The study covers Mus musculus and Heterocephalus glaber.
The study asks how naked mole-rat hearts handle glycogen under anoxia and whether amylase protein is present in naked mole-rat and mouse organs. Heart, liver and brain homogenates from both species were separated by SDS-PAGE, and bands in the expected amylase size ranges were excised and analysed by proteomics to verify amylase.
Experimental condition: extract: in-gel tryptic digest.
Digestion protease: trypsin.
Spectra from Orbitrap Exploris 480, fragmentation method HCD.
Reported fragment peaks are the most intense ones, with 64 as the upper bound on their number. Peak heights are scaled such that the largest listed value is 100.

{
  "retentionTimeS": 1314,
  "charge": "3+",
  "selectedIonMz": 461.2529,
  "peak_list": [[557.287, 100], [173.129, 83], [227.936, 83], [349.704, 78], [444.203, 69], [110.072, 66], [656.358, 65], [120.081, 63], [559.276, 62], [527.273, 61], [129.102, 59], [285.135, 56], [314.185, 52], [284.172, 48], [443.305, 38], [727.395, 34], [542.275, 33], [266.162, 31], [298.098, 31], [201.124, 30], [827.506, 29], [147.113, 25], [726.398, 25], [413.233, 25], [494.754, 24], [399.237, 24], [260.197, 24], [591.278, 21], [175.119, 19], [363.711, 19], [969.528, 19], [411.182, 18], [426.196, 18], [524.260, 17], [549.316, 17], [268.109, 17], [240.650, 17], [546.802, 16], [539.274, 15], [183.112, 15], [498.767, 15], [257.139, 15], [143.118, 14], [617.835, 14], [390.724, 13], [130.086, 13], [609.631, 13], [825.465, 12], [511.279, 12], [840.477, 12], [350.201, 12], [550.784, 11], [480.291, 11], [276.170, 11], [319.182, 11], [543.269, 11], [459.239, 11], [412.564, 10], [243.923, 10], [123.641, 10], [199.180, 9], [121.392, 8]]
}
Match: FHKEIAVLC(+57.02)HK
ID confidence: high, 99%
Mods: carbamidomethylation on C9 | Formula: C63H100N18O15S | Monoisotopic mass: 1380.7336 Da | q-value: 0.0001 | Observed mass: 1380.737 Da | Stretches of unproven order: none
Fragment annotation: 110.072 immonium H, 120.081 immonium F, 129.102 y1-H2O, 130.086 y1-NH3, 147.113 y1, 257.139 a2, 266.162 y2-H2O, 284.172 y2, 285.135 b2, 298.098 int(C(+57.02)H), 319.182 b5-H2O(2+), 411.182 int(LC(+57.02)H), 413.233 b3, 426.196 y3-H2O, 444.203 y3, 524.260 b4-H2O, 539.274 y4-H2O, 542.275 b4, 549.316 y9(2+), 557.287 y4, 617.835 y10(2+), 656.358 y5, 726.398 b6, 727.395 y6, 825.465 b7, 840.477 y7, 969.528 y8